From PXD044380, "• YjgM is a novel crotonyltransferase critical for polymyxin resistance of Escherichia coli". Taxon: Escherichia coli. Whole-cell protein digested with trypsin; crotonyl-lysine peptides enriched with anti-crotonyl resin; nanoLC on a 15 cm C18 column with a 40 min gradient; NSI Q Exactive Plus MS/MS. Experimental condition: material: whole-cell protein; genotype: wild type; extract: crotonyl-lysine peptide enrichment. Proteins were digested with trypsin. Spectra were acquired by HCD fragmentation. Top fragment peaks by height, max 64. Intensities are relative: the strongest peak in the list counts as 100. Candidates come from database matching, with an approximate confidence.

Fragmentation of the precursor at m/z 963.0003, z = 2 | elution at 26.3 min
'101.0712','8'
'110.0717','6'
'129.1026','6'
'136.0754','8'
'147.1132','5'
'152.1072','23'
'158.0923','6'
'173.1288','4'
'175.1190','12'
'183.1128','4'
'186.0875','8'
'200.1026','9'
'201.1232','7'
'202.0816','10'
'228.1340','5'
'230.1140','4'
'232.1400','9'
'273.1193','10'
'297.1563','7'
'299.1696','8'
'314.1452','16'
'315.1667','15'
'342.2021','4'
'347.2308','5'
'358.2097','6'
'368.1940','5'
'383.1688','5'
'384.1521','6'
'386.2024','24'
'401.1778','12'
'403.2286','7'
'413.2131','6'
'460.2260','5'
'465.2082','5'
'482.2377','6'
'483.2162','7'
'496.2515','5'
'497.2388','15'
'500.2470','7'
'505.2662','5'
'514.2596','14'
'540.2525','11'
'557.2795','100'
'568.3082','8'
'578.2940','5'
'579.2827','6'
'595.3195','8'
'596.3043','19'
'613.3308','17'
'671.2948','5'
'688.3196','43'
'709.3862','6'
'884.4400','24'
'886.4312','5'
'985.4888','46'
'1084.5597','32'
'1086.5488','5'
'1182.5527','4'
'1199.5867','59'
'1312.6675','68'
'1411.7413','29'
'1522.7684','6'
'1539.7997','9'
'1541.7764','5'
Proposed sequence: LSNAQVIDVTK(cr)MPNNGR
Confidence: near certain
Modifications: crotonylation on K11; Calculated mass: 1923.9836 Da; Explained intensity: 84%; Protein's organism: Escherichia coli; Order not shown by the fragments: L1-S2
Marked peaks: 101.0712: imm Q, 158.0923: y1-NH3, 173.1288: a2, 175.1190: y1, 183.1128: b2-H2O, 186.0875: int(NA), 200.1026: int(AQ), 201.1232: b2, 202.0816: int(SN), 228.1340: int(QV), 232.1400: y2, 273.1193: int(SNA), 297.1563: b3-H2O, 299.1696: int(AQV), 314.1452: int(NAQ), 315.1667: b3, 358.2097: a4, 368.1940: b4-H2O, 383.1688: int(PNNG), 386.2024: b4, 401.1778: int(SNAQ), 413.2131: int(NAQV), 460.2260: y4, 496.2515: b5-H2O, 497.2388: b5-NH3, 514.2596: b5, 540.2525: y5-NH3, 557.2795: y5, 595.3195: b6-H2O, 596.3043: b6-NH3, 613.3308: b6, 671.2948: y6-NH3, 688.3196: y6, 709.3862: b7-NH3, 884.4400: y7, 985.4888: y8, 1084.5597: y9, 1182.5527: y10-NH3, 1199.5867: y10, 1312.6675: y11, 1411.7413: y12, 1522.7684: y13-NH3, 1539.7997: y13